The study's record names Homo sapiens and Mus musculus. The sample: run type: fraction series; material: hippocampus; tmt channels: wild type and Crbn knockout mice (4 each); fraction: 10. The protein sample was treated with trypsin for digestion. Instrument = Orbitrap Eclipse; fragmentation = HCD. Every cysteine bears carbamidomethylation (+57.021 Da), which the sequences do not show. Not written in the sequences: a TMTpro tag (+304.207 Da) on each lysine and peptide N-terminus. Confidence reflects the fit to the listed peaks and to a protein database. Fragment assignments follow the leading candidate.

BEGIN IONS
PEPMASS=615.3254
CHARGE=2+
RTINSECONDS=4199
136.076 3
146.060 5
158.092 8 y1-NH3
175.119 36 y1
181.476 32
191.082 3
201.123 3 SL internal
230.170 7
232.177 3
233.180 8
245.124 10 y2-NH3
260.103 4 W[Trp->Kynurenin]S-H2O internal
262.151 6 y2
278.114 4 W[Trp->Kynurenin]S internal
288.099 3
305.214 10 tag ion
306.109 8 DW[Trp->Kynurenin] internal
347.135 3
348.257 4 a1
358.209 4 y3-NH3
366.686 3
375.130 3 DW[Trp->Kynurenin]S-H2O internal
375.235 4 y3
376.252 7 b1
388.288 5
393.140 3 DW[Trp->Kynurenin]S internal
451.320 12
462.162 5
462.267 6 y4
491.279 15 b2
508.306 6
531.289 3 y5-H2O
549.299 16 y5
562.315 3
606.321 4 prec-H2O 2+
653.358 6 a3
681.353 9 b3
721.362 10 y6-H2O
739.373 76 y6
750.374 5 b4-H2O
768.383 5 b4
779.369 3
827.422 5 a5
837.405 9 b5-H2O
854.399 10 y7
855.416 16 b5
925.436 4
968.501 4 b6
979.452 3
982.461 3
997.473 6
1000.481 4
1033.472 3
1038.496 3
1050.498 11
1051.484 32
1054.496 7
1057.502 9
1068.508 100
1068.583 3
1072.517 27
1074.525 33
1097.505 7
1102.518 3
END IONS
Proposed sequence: ADW[Trp->Kynurenin]SSLSR (90%)
Modified residues: oxidation to kynurenine on W3
Chemical formula: C46[13C]7H85N13[15N]2O18
Mass error: -0.8 ppm
Measured neutral mass: 1228.636 Da